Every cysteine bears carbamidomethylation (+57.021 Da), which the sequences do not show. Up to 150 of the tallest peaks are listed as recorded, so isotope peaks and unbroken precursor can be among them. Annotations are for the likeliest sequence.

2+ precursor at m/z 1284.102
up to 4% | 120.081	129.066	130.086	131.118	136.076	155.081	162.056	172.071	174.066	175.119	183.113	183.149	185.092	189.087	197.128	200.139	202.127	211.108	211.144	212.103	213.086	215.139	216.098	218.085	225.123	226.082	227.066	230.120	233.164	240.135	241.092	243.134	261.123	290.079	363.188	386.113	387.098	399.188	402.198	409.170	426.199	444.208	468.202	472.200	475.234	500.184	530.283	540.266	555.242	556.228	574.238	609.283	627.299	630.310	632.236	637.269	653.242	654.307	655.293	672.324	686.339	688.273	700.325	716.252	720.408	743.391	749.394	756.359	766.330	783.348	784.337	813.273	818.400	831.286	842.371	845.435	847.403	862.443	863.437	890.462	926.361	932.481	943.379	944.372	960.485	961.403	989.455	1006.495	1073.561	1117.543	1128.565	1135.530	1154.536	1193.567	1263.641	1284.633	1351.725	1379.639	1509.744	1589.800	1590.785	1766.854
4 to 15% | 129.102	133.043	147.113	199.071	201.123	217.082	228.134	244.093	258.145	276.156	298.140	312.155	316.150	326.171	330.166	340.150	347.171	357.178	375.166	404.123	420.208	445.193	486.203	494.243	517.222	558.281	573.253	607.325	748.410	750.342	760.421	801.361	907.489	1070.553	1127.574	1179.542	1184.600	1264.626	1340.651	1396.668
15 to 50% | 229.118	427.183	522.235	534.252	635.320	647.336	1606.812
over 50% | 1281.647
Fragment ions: 147.113 is y1 +K; 276.156 is y2 +E; 363.188 is y3 +S; 420.208 is y4 +G; 534.252 is y5 +N; 647.336 is y6 +I; 760.421 is y7 +I; 907.489 is y8 +F; 1070.553 is y9 +Y; 1127.574 is y10 +G; 1184.600 is y11 +G; 1281.647 is y12 +P; 1396.668 is y13 +D; 1606.812 is y15 +PL; 1766.854 is y16 +C; 229.118 is b2 +DL; 316.150 is b3 +S; 445.193 is b4 +E; 558.281 is b5 +L; 672.324 is b6 +N; 801.361 is b7 +E; 961.403 is b8 +C; 129.102 is y1-H2O; 130.086 is y1-NH3; 258.145 is y2-H2O; 402.198 is y4-H2O; 517.222 is y5-NH3; 630.310 is y6-NH3; 743.391 is y7-NH3; 890.462 is y8-NH3; 1263.641 is y12-H2O; 1264.626 is y12-NH3; 1379.639 is y13-NH3; 211.108 is b2-H2O; 298.140 is b3-H2O; 427.183 is b4-H2O; 540.266 is b5-H2O; 654.307 is b6-H2O; 655.293 is b6-NH3; 783.348 is b7-H2O; 784.337 is b7-NH3; 943.379 is b8-H2O; 944.372 is b8-NH3; 201.123 is a2; 530.283 is a5; 155.081 is internal PG; 172.071 is internal NG; 183.149 is internal PL-CO; 185.092 is internal DP-CO; 189.087 is internal SE-CO; 199.071 is internal SE-H2O; 200.139 is internal LN-CO; 211.144 is internal PL; 212.103 is internal PGG; 213.086 is internal DP; 215.139 is internal EL-CO; 216.098 is internal NE-CO; 217.082 is internal SE; 225.123 is internal EL-H2O; 226.082 is internal NE-H2O; 228.134 is internal LN; 243.134 is internal EL; 244.093 is internal NE; 290.079 is internal EC; 312.155 is internal LSE-H2O; 326.171 is internal PLD; 330.166 is internal LSE; 357.178 is internal ELN; 375.166 is internal PGGY; 386.113 is internal NEC-H2O; 404.123 is internal NEC; 444.208 is internal SELN; 486.203 is internal CPLD; 522.235 is internal PGGYF; 635.320 is internal PGGYFI; 120.081 is immonium F; 133.043 is immonium C(cam); 136.076 is immonium Y; 202.127 is a2 13C; 218.085 is internal SE 13C; 230.120 is b2 13C
Sequence: DLSELNECPLDPGGYFIINGSEK [99%]
Mods: only the fixed ones
Elemental formula: C112H171N27O40S
Intensity explained: 80%
Cleavages seen: 20 of 22
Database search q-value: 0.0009
Neutral mass: 2566.189 Da

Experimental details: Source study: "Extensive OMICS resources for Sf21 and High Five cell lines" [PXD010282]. Species in the dataset: Spodoptera frugiperda and Trichoplusia ni. Experimental condition: strain: Sf21; material: cells; extract: tryptic peptides, high pH reversed-phase prefractionated; method: MaxQuant Andromeda peak list, HCD FTMS. The digesting enzyme was trypsin. Processing: isotope clusters collapsed and converted to charge 1; other peaks left as measured.